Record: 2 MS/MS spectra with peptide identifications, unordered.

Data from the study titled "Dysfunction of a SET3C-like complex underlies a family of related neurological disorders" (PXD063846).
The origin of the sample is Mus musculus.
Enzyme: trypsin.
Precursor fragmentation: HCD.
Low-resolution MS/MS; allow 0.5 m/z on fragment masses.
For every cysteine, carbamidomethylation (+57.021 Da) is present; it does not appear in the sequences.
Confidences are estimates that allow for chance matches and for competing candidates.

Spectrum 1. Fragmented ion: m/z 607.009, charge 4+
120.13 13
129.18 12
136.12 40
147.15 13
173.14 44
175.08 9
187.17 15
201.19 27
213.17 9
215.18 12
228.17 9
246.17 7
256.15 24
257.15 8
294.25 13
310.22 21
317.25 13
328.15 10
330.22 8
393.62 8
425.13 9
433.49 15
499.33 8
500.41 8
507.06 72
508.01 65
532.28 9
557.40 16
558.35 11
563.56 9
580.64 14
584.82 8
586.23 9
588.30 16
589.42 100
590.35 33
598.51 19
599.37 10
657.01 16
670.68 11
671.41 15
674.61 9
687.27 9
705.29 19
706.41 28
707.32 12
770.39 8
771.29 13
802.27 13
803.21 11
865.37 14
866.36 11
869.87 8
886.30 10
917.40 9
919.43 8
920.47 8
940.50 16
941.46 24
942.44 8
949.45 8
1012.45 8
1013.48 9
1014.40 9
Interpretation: KRDQEEEM[+15.9949]DYAPDDVYDYK (confidence 99%)
Modifications: oxidation on M8
Intensity explained: 32%
Precursor neutral mass: 2424.007 Da
Assignments:
120.13 13 unassigned
129.18 12 y(1)-H2O
136.12 40 immonium Y
147.15 13 y(1)
173.14 44 unassigned
175.08 9 unassigned
187.17 15 unassigned
201.19 27 unassigned
213.17 9 y(3)²⁺
215.18 12 unassigned
228.17 9 unassigned
246.17 7 unassigned
256.15 24 unassigned
257.15 8 unassigned
294.25 13 unassigned
310.22 21 y(2)
317.25 13 unassigned
328.15 10 unassigned
330.22 8 unassigned
393.62 8 b(6)²⁺
425.13 9 y(3)
433.49 15 unassigned
499.33 8 unassigned
500.41 8 unassigned
507.06 72 unassigned
508.01 65 unassigned
532.28 9 unassigned
557.40 16 unassigned
558.35 11 unassigned
563.56 9 unassigned
580.64 14 unassigned
584.82 8 unassigned
586.23 9 unassigned
588.30 16 y(4)
589.42 100 b(9)²⁺
590.35 33 unassigned
598.51 19 unassigned
599.37 10 unassigned
657.01 16 unassigned
670.68 11 b(10)²⁺
671.41 15 unassigned
674.61 9 unassigned
687.27 9 y(5)
705.29 19 unassigned
706.41 28 b(11)²⁺
707.32 12 unassigned
770.39 8 unassigned
771.29 13 unassigned
802.27 13 y(6)
803.21 11 unassigned
865.37 14 unassigned
866.36 11 unassigned
869.87 8 b(14)²⁺
886.30 10 unassigned
917.40 9 y(7)
919.43 8 b(15)²⁺
920.47 8 unassigned
940.50 16 unassigned
941.46 24 unassigned
942.44 8 unassigned
949.45 8 y(15)²⁺
1012.45 8 unassigned
1013.48 9 y(16)²⁺
1014.40 9 y(8)

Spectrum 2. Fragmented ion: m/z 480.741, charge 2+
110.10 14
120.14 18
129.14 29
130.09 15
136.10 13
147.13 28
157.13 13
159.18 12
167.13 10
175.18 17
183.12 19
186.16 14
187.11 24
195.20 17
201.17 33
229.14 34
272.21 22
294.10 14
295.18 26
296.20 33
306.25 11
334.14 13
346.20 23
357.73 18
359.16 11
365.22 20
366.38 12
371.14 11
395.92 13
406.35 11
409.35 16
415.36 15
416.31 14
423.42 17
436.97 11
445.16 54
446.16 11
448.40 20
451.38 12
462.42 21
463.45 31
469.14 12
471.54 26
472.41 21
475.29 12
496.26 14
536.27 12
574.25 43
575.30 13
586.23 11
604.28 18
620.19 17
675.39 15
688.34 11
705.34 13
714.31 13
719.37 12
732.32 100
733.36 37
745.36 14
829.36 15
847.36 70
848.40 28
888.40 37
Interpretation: LDGTEVNGR (confidence 98%)
Modifications: none
Intensity explained: 38%
Precursor neutral mass: 959.467 Da
Assignments:
110.10 14 unassigned
120.14 18 unassigned
129.14 29 unassigned
130.09 15 unassigned
136.10 13 unassigned
147.13 28 unassigned
157.13 13 unassigned
159.18 12 unassigned
167.13 10 unassigned
175.18 17 y(1)
183.12 19 unassigned
186.16 14 unassigned
187.11 24 unassigned
195.20 17 unassigned
201.17 33 a(2)
229.14 34 b(2)
272.21 22 unassigned
294.10 14 unassigned
295.18 26 unassigned
296.20 33 unassigned
306.25 11 unassigned
334.14 13 unassigned
346.20 23 y(3)
357.73 18 unassigned
359.16 11 unassigned
365.22 20 unassigned
366.38 12 unassigned
371.14 11 unassigned
395.92 13 unassigned
406.35 11 unassigned
409.35 16 unassigned
415.36 15 unassigned
416.31 14 unassigned
423.42 17 unassigned
436.97 11 unassigned
445.16 54 y(4)
446.16 11 y(4) iso1
448.40 20 unassigned
451.38 12 unassigned
462.42 21 unassigned
463.45 31 unassigned
469.14 12 unassigned
471.54 26 unassigned
472.41 21 unassigned
475.29 12 unassigned
496.26 14 unassigned
536.27 12 unassigned
574.25 43 y(5)
575.30 13 y(5) iso1
586.23 11 unassigned
604.28 18 unassigned
620.19 17 unassigned
675.39 15 y(6)
688.34 11 unassigned
705.34 13 unassigned
714.31 13 y(7)-H2O
719.37 12 unassigned
732.32 100 y(7)
733.36 37 y(7) iso1
745.36 14 unassigned
829.36 15 y(8)-H2O
847.36 70 y(8)
848.40 28 y(8) iso1
888.40 37 unassigned